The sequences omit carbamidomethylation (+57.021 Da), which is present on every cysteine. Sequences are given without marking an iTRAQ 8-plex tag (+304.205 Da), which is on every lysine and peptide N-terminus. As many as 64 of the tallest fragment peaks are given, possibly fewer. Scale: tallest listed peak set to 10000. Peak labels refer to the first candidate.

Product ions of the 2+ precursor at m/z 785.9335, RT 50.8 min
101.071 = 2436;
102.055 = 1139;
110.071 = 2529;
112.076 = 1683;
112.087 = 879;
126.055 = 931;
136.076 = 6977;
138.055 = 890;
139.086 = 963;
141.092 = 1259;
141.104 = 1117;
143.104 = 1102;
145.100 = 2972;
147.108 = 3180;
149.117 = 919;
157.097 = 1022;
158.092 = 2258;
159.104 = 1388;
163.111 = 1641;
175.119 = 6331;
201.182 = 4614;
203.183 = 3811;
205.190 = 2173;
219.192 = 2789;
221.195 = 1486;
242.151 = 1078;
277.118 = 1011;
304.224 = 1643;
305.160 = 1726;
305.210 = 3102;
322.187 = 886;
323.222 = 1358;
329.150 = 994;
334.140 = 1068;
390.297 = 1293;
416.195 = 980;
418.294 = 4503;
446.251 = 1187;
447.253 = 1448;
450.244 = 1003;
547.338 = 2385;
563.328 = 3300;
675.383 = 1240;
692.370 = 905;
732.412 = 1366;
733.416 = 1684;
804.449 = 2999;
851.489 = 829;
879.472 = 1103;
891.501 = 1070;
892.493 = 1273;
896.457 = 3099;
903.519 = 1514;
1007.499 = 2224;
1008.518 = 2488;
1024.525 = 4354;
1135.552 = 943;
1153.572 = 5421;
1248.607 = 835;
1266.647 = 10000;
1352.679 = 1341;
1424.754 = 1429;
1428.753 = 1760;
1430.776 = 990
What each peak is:
101.071,immonium Q
102.055,immonium E
112.087,immonium R-NH3
158.092,y1-NH3+
175.119,y1+
305.160,y2-NH3+
305.210,intact tag
322.187,y2+
334.140,int. GFE
390.297,a1+
418.294,b1+
450.244,y3+
547.338,b2+
563.328,y4+
692.370,y5+
732.412,b4+
851.489,a5+
879.472,b5+
896.457,y7+
1007.499,y8-NH3+
1008.518,b6+
1024.525,y8+
1135.552,y9-H2O+
1153.572,y9+
Top hit: LEQGFELQFR
Certainty: very likely
Could also be: none close
Molecular formula: C65[13C]7H111N18[15N]O20; Error: +4.2 ppm; Matched intensity: 41%; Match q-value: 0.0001; Protein match: Glycogen debranching enzyme (AGL, A0A452FWP3); Protein positions: 31-40; Measured neutral mass: 1569.852 Da

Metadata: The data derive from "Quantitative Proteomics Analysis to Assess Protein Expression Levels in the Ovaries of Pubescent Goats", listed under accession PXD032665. The sample under study is from Capra hircus. Sample details: strain: Anhui white goat; material: ovary; itraq mix: prepubertal and pubertal ovaries. Cleaved with trypsin. The mass spectrometer used for acquisition was Q Exactive HF.